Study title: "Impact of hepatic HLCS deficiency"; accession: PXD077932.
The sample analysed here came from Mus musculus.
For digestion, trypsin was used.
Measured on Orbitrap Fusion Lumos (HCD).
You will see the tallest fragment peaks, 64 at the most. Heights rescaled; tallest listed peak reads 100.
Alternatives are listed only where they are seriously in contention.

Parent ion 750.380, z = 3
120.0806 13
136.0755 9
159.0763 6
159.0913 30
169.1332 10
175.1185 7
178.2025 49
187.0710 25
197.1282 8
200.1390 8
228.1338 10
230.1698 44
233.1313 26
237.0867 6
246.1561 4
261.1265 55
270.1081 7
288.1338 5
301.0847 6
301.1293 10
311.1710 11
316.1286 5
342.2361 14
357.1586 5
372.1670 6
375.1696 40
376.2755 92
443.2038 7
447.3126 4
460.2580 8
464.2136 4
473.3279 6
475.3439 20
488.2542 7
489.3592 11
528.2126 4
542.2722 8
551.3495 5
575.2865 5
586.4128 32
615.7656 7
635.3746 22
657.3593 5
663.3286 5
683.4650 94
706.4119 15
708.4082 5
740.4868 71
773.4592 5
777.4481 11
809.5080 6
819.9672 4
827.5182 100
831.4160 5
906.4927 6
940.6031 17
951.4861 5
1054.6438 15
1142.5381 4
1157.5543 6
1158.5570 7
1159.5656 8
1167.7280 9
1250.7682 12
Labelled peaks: y1 at 376.2755, whole tag at 230.1698, Imm-W at 159.0913, y3 at 635.3746, y2 at 475.3439, y4 at 706.4119, y5 at 777.4481, b2 at 301.1293, Imm-Y at 136.0755, b11 13C2 at 1159.5656, b5 at 542.2722, b11 13C at 1158.5570, b4 at 443.2038, b11 at 1157.5543, b3 at 372.1670, y6 at 906.4927
Call: YHAAVLTNSAEWEAAC(+57.02)VK(+229.16)
Estimated confidence: firm, 99%
Other possibilities: none in contention
Mods: carbamidomethylation on C16 and a TMT 6/10/11-plex tag on K18 | Theoretical neutral mass: 2248.1149 Da | Matched intensity: 28% | Bonds covered: 11 of 17 | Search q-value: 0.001 | Source protein: Probable aminopeptidase NPEPL1 (Npepl1, Q6NSR8) | Protein positions: 382-399 | Order taken from the database: Y1-H2, L6-E11